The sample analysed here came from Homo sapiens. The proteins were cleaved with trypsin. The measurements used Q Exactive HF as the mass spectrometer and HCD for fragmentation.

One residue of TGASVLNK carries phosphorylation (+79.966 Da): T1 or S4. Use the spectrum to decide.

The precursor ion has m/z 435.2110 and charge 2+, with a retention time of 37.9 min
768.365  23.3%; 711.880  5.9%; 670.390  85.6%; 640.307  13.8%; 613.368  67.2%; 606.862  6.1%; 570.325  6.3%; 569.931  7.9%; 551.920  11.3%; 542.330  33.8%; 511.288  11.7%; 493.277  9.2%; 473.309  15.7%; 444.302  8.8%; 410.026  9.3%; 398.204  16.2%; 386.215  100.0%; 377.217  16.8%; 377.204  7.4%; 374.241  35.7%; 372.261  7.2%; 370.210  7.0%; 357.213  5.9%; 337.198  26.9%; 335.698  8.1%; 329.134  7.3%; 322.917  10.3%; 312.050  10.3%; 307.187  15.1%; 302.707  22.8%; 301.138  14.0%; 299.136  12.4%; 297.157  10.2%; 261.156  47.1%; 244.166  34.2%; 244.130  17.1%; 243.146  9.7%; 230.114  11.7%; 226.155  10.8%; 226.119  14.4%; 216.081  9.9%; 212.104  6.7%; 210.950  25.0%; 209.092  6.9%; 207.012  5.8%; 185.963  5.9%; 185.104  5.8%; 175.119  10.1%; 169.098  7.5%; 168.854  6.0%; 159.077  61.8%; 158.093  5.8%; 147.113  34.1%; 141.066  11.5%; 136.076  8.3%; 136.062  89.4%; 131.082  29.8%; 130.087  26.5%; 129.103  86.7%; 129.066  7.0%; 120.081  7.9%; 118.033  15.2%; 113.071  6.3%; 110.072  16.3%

Checked against b2 at 159.077, y5 at 640.307 and y7 at 768.365: S4 fits, no fit for T1. S4 is the site: TGAS[Phospho]VLNK.

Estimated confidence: high, 99%
Annotated peaks:
| m/z | ion |
|---|---|
| 147.113 | y1 |
| 261.156 | y2 |
| 374.241 | y3 |
| 473.309 | y4 |
| 640.307 | y5 |
| 768.365 | y7 |
| 159.077 | b2 |
| 230.114 | b3 |
| 129.103 | y1-H2O |
| 130.087 | y1-NH3 |
| 243.146 | y2-H2O |
| 244.130 | y2-NH3 |
| 357.213 | y3-NH3 |
| 542.330 | y5-H3PO4 |
| 613.368 | y6-H3PO4 |
| 307.187 | y6-H3PO4²⁺ |
| 670.390 | y7-H3PO4 |
| 335.698 | y7-H3PO4²⁺ |
| 141.066 | b2-H2O |
| 212.104 | b3-H2O |
| 299.136 | b4-H3PO4 |
| 398.204 | b5-H3PO4 |
| 511.288 | b6-H3PO4 |
| 131.082 | a2 |
| 129.066 | int. GA |